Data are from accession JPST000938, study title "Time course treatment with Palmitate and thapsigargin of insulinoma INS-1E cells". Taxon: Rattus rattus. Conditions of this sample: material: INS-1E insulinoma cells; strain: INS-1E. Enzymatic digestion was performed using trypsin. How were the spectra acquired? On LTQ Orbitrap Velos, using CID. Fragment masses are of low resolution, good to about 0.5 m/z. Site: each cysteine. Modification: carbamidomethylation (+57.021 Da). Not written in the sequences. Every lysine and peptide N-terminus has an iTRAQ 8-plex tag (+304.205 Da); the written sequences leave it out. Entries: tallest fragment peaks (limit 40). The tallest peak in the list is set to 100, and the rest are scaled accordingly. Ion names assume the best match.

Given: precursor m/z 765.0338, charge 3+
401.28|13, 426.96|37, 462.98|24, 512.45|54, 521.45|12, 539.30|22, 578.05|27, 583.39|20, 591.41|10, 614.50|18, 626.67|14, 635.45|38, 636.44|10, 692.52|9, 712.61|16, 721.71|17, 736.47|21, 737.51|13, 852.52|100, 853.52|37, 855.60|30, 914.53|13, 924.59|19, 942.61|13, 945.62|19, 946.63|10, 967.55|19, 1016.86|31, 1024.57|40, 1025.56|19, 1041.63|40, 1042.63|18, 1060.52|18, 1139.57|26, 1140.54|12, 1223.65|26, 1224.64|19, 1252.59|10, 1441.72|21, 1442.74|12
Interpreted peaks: 539.30 = y4; 852.52 = y7; 426.96 = y7(2+); 967.55 = y8; 1024.57 = y9; 1139.57 = y10; 1252.59 = y11; 591.41 = b3; 692.52 = b4; 855.60 = b5; 942.61 = b6; 1041.63 = b7; 578.05 = b8(2+); 635.45 = b9(2+); 1441.72 = b11; 721.71 = b11(2+); 1016.86 = b16(2+); 924.59 = b6-H2O; 712.61 = b11-H2O(2+); 521.45 = b7(2+) or y4-H2O; 626.67 = b9-H2O(2+) or y11(2+); 853.52 = y7 iso1; 1025.56 = y9 iso1; 1042.63 = b7 iso1; 1140.54 = y10 iso1; 1442.74 = b11 iso1
Rank 1: GTQTYSVLDGDPSENYSR, 0.99
Chemical formula: C90[13C]7H149N26[15N]O37
Precursor error: -0.7 ppm
Matched intensity: 70%
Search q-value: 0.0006
Protein: DNA mismatch repair protein (Msh6, D4A0U9)
Protein positions: 602-619